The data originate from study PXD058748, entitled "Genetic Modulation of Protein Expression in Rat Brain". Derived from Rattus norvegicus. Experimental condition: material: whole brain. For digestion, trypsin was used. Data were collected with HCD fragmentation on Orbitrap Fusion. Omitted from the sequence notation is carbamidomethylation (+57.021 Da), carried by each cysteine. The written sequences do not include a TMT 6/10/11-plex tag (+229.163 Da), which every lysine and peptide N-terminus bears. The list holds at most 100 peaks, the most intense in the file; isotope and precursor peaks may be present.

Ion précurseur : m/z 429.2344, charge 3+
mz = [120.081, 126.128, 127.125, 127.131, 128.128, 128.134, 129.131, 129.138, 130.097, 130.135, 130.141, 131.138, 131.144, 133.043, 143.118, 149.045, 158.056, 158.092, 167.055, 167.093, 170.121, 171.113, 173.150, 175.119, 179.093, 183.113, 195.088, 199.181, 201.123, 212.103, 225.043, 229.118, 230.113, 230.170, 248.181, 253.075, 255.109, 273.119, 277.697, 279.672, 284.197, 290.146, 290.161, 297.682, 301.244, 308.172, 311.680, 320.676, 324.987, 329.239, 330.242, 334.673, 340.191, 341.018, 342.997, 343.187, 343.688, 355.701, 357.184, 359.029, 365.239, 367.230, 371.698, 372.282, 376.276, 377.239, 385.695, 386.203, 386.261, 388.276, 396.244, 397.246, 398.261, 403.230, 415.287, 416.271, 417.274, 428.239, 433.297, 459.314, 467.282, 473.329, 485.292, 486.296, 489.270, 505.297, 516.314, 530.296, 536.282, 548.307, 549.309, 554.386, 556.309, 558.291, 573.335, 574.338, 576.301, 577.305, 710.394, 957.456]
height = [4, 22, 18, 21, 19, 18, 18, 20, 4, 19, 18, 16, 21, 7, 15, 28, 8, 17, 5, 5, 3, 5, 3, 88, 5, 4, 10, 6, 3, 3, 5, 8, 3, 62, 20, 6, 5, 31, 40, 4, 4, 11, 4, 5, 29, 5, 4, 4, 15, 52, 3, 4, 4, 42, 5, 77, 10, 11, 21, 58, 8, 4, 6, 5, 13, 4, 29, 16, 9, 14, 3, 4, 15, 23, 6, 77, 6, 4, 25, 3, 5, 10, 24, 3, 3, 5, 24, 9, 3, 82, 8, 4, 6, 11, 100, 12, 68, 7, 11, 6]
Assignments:
ion	m/z
y1 +R	175.12
y2 +D	290.15
y3 +L	403.23
y4 +L	516.31
y5 +G	573.34
y6 +H	710.39
y6^2	355.70
y8 +SC	957.46
b1 +V	329.24
b2 +S	416.27
b3 +C	576.30
b4^2 +H	357.18
b5^2 +G	385.70
y1-NH3	158.09
y2-NH3	273.12
y3-NH3	386.20
y5-NH3	556.31
b2-H2O	398.26
b3-H2O	558.29
a1	301.24
a2	388.28
a3	548.31
internal GL-CO	143.12
internal HG-CO	167.09
internal GL	171.11
internal HG	195.09
internal LD-CO	201.12
internal LD	229.12
internal GLL	284.20
internal HGL	308.17
imm C(cam)	133.04
intact tag	230.17
tag reporter	126.13
tag reporter	127.13
tag reporter	127.13
tag reporter	128.13
tag reporter	128.13
tag reporter	129.13
tag reporter	129.14
tag reporter	130.14
tag reporter	130.14
tag reporter	131.14
tag reporter	131.14
b1 iso1	330.24
b2 iso1	417.27
a3 iso1	549.31
y5 iso1	574.34
b3 iso1	577.31
Potential peptides:
* VSCHGLLDR: 0.99
PTMs: only the fixed ones
Molecular formula: C51[13C]4H93N16[15N]O16S
Calculated mass: 1284.6811 Da
Precursor mass error: +0.2 ppm
Bonds covered: 8 of 8
From protein: Copine-6 (Cpne6, A6KH05)
Protein positions: 26-34
Species: Rattus norvegicus
Measured neutral mass: 1284.681 Da
Stretches of unproven order: none